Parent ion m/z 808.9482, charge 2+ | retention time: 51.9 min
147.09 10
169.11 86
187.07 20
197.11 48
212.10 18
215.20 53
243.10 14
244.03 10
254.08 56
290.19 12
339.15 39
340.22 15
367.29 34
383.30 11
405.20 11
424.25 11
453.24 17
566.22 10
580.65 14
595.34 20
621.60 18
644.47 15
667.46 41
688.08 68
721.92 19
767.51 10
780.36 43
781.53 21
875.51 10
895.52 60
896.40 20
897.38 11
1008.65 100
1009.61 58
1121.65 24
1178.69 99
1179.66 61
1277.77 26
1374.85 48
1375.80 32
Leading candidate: EIPVGILDITLYRD (prob. 0.99)
Modified residues: none
Mass error: -0.2 ppm
Matched intensity: 64%
Bond coverage: 11 of 13
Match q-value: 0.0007
Precursor neutral mass: 1615.882 Da
Annotated peaks:
a2	215.20
b2	243.10
y2	290.19
b3	340.22
y3	453.24
y4	566.22
y5	667.46
y12^2	688.08
y6	780.36
y6+i	781.53
y7	895.52
y7+i	896.40
y8	1008.65
y8+i	1009.61
y9	1121.65
y10	1178.69
y10+i	1179.66
y11	1277.77
y12	1374.85
y12+i	1375.80

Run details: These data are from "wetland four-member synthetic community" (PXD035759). A four-species synthetic wetland community (cellulolytic fermenter, sulfate reducer, hydrogenotrophic and acetoclastic methanogens) was grown on cellulose for 7 days, with or without daily sulfate addition, to study cross-feeding and the response to sulfate intrusion. Proteins were subjected to digestion with trypsin. The instrument was LTQ Orbitrap Elite, and the fragmentation method was HCD. The fragment scans are low resolution (about ±0.5 m/z).